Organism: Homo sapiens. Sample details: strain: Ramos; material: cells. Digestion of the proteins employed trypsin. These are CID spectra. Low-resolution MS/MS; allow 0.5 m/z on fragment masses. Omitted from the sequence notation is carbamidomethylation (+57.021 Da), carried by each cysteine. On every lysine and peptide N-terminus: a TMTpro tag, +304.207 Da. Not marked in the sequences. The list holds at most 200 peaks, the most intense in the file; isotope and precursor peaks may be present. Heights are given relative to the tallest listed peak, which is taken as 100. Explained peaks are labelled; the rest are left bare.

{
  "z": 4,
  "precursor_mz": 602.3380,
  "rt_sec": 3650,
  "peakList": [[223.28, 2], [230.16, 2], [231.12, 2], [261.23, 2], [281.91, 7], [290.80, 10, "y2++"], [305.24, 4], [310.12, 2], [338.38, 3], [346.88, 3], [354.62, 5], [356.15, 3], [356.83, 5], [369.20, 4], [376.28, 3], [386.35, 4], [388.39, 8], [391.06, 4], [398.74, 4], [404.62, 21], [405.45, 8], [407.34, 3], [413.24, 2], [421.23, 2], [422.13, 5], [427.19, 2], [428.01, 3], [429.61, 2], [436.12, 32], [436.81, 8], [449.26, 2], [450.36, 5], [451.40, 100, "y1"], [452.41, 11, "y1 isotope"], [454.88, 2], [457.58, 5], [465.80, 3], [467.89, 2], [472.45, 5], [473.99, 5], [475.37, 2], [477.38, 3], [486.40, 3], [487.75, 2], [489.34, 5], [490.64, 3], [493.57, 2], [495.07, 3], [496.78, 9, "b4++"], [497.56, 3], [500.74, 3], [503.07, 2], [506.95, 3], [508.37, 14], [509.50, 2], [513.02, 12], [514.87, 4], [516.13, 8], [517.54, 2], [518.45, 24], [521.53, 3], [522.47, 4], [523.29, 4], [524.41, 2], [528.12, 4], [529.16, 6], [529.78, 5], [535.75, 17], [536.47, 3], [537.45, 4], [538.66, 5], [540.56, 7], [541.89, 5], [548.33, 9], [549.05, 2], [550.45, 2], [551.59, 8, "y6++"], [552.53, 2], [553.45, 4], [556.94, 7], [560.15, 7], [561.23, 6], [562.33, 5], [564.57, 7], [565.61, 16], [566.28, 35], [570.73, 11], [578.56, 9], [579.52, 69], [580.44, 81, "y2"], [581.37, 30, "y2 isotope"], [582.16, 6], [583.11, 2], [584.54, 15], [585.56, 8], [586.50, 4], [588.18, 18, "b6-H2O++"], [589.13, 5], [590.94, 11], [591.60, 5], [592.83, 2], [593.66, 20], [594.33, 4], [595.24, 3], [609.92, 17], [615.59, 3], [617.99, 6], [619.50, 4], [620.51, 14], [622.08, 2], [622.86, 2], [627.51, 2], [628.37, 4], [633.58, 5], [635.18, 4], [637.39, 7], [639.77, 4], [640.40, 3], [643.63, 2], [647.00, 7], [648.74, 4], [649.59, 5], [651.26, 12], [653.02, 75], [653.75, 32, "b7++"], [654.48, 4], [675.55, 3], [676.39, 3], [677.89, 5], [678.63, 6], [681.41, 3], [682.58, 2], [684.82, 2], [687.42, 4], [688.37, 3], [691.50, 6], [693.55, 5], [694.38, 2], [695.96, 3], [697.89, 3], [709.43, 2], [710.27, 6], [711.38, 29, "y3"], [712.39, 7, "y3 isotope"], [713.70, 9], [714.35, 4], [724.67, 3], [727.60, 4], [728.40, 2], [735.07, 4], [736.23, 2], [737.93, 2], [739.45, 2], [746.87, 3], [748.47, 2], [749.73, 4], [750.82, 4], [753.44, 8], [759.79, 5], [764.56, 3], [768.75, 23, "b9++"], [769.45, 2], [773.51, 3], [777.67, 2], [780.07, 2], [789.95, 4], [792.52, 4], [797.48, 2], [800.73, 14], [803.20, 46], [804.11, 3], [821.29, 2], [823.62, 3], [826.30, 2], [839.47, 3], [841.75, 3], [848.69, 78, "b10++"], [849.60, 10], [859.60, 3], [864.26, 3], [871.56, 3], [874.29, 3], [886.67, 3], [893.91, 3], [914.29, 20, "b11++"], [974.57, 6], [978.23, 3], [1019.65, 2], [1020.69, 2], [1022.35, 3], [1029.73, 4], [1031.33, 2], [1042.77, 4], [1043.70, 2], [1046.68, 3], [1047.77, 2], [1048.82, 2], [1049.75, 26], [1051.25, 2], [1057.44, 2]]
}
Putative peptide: KAPSSLIDDCMEK (near certain, 99%)
Mods: only the fixed ones | Chemical formula: C85[13C]21H179N19[15N]6O32S2 | Error: +4.7 ppm | Matched intensity: 29% | Cleavages seen: 6 of 12 | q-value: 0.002 | Protein match: TBC1 domain family member 4 (TBC1D4, O60343) | Organism: Homo sapiens